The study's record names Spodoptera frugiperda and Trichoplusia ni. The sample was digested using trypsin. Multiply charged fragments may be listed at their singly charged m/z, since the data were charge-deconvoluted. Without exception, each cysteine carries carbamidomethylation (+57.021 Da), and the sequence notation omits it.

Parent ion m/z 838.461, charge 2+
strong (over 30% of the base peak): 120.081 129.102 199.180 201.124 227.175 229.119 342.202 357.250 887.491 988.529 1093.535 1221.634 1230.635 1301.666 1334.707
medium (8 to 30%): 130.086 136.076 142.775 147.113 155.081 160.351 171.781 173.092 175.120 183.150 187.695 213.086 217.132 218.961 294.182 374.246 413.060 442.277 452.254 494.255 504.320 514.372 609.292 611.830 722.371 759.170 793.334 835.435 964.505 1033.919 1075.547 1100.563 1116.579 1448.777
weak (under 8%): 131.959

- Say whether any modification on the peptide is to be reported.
  Negative.

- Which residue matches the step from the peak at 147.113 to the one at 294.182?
  The spacing of 147.069 matches phenylalanine (F), whose residue mass is 147.068.

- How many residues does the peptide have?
  14 residues.

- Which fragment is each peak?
  y1 (147.113), y2 (294.182), y4 (494.255), y5 (609.292), y6 (722.371), y8 (964.505), y9 (1093.535), y10 (1221.634), y11 (1334.707), b2 (229.119), b3 (342.202), y1-H2O (129.102), y1-NH3 (130.086), a2 (201.124), internal IL-CO (199.180), internal IL (227.175), Imm-F (120.081)

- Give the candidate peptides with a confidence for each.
  LDILKEELLDEAFK
Chance of being right: 0.99

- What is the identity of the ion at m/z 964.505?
  The peak at m/z 964.505 is the ion y8, which here means the last 8 residues (ELLDEAFK), charge 1+.

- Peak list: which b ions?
  b2 and b3.

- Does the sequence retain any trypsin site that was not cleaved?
  Yes: after K5 (1 in all).

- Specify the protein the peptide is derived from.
  Fanconi anemia group D2 protein (LOC113492902, A0A7E5VDV2, Trichoplusia ni), residues 370 to 383.